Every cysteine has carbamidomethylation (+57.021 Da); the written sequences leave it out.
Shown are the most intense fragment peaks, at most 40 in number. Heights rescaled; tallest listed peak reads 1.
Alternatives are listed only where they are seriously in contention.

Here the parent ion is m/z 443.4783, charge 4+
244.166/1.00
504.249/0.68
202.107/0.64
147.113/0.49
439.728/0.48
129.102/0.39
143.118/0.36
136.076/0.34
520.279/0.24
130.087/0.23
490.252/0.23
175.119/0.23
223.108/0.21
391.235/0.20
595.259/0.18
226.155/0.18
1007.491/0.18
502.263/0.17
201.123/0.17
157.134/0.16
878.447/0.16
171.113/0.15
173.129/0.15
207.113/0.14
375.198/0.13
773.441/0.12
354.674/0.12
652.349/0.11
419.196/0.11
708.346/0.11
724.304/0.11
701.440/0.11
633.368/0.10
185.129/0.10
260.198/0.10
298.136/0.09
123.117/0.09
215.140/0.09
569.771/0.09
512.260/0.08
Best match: GIIHRDADEMIEFPK
Confidence in the match: 99%
Modifications: none
Calculated mass: 1769.8771 Da
Source protein: Downstream Of DAF-16 (Regulated by DAF-16) (dod-23, Q20615)
Observed mass: 1769.884 Da
Assigned peaks:
147.113,y1
244.166,y2
391.235,y3
520.279,y4
633.368,y5
171.113,b2
878.447,b8
439.728,b8(2+)
1007.491,b9
504.249,b9(2+)
569.771,b10(2+)
129.102,y1-18
130.087,y1-17
226.155,y2-18
502.263,y4-18
143.118,a2

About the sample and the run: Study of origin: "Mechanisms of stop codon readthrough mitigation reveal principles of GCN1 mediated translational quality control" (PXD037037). Species listed for the study: Caenorhabditis elegans and Homo sapiens. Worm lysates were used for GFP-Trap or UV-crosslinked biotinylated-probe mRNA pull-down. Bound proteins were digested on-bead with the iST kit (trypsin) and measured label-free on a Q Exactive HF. enzyme=trypsin. Spectra were acquired by HCD fragmentation; the instrument was Q Exactive HF.